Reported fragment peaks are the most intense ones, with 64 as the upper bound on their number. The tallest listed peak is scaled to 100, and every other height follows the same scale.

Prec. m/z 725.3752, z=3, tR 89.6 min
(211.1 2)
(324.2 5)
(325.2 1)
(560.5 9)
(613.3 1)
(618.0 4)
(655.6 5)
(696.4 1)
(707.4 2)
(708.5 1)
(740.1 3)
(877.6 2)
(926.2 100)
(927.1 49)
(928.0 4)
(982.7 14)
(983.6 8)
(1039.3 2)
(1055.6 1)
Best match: PLIPC[Carbamidomethyl]DLMDGRDAFLTLAR
Est. probability: 0.90
Lower-ranked matches: none close
Formula: C95H156N26O28S2
Monoisotopic mass: 2173.1024 Da
Precursor mass error: +0.6 ppm
Matched intensity: 65%
Backbone bonds with an ion: 4 of 18
Measured neutral mass: 2173.104 Da
Peak annotations:
926.2,y16(2+)
982.7,y17(2+)
560.5,y10(2+)
655.6,y17(3+)
324.2,b3
740.1,y13(2+)
211.1,b2
1055.6,b9
696.4,b6

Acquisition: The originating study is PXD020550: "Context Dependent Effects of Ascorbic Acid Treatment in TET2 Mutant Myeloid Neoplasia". Source species: Homo sapiens. The study examines how ascorbic acid restores TET2 dioxygenase activity in TET2-mutant myeloid neoplasia and how lysine acetylation of TET2 modulates this effect. These runs are LC-MS/MS analyses of TET2 protein, ectopically expressed in HEK293T cells and immunoprecipitated, to map lysine acetylation sites. Proteins were proteolysed with trypsin. Recorded with CID fragmentation (instrument: LTQ Orbitrap Elite). Fragment m/z values are accurate only to about 0.5.